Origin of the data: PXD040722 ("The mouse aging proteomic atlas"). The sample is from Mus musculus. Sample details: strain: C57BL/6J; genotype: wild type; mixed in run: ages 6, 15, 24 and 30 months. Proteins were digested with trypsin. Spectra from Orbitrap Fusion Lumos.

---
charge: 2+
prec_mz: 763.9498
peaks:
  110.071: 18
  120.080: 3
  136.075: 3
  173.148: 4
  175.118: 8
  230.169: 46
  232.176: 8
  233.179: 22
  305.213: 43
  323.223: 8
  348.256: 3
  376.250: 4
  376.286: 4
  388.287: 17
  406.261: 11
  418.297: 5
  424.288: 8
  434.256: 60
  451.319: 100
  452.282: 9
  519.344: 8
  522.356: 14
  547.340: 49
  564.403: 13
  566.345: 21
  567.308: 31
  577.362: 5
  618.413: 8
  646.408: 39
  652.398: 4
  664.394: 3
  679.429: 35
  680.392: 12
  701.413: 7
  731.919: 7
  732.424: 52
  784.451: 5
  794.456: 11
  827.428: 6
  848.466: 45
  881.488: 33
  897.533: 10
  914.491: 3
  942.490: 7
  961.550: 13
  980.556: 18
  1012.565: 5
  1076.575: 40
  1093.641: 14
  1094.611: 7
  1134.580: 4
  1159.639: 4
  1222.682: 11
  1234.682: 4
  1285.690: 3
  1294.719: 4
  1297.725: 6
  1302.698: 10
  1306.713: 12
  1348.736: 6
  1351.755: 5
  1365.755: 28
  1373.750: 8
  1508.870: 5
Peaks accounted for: 451.32 = y1; 434.26 = b1; 547.34 = b2; 848.47 = b5; 305.21 = intact tag; 1076.58 = b7; 646.41 = b3; 679.43 = y3; 881.49 = y5; 566.35 = y2; 980.56 = y6; 1093.64 = y7; 961.55 = b6; 794.46 = y4; 406.26 = a1; 618.41 = a3; 519.34 = a2
Call: [+304.2071]-ELVSDLDK[+304.2071] (99%)
Mods: a TMTpro tag on the N-terminus and a TMTpro tag on K8; Formula: C55[13C]14H117N11[15N]4O22; Calculated mass: 1525.8849 Da; Precursor error: +0.1 ppm; Protein's organism: Mus musculus; Order not shown by the fragments: none